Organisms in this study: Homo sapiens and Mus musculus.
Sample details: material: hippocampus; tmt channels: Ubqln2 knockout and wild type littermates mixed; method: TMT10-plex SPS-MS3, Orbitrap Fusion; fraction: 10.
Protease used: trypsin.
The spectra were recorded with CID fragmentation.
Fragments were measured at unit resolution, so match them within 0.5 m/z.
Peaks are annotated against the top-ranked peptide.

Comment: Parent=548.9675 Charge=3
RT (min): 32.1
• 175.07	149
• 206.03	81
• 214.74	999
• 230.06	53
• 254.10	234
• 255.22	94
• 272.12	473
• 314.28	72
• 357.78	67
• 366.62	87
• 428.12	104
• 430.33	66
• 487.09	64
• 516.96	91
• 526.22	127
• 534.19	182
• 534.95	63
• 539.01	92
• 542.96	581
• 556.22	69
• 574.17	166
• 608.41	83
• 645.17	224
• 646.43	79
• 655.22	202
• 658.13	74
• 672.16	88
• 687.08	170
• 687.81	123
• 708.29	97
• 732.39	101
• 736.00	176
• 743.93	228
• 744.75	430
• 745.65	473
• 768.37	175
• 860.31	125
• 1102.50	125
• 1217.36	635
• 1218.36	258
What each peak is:
214.74	y3++
1217.36	b10
272.12	y2
1218.36	b10 isotope
254.10	y2-H2O
645.17	b5
655.22	y5-NH3
736.00	b12++
687.08	b11++
574.17	b4
175.07	y1
526.22	y4-NH3
860.31	b7
1102.50	b9
428.12	y3
732.39	b6
672.16	y5
366.62	b6++
608.41	y11++
658.13	y12++
556.22	b4-H2O
430.33	b2
Plausible peptides:
1) (tmt)-TVGSASQLEDRPR: 0.99
Modifications: a TMT 6/10/11-plex tag on the N-terminus
Error: +0.8 ppm
Cleavages seen: 11 of 12
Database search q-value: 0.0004
Observed mass: 1643.881 Da
Order not fixed by the main ion series: G3-S4